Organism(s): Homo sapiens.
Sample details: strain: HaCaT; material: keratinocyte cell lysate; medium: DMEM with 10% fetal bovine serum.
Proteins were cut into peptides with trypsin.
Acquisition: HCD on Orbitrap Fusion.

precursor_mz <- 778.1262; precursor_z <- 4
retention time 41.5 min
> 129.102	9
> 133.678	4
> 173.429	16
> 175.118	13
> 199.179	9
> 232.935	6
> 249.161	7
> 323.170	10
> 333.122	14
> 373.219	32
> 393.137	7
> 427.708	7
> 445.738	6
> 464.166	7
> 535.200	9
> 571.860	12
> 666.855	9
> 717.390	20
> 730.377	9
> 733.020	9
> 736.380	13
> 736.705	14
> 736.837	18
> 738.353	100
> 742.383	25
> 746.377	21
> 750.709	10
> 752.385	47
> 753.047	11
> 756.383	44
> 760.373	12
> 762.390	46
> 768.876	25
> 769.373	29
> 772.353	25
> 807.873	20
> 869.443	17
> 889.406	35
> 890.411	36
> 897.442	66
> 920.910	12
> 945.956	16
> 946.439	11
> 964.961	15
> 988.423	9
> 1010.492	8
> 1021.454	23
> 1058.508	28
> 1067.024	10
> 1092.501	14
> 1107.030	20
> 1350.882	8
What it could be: {"IRGPEESQPPQLYAADEEEAPGTRDPTR": "highly likely"}
PTMs: none
Formula: C131H205N39O49
Calculated mass: 3108.4748 Da
Precursor mass error: +0.3 ppm
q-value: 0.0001
Protein: Exosome complex component MTR3 (EXOSC6, Q5RKV6)
Protein's organism: Homo sapiens
Observed mass: 3108.476 Da
Order not fixed by the main ion series: I1-S7, P10-Q11, D16-D25, P26-T27
Assignments: 175.118 y1, 323.170 internal QPP, 373.219 y3, 666.855 b12++, 736.837 y13++, 738.353 y20+++, 769.373 b7, 772.353 y14++, 807.873 y15++, 889.406 y16++, 897.442 b8, 945.956 y17++, 1058.508 y19++, 1107.030 y20++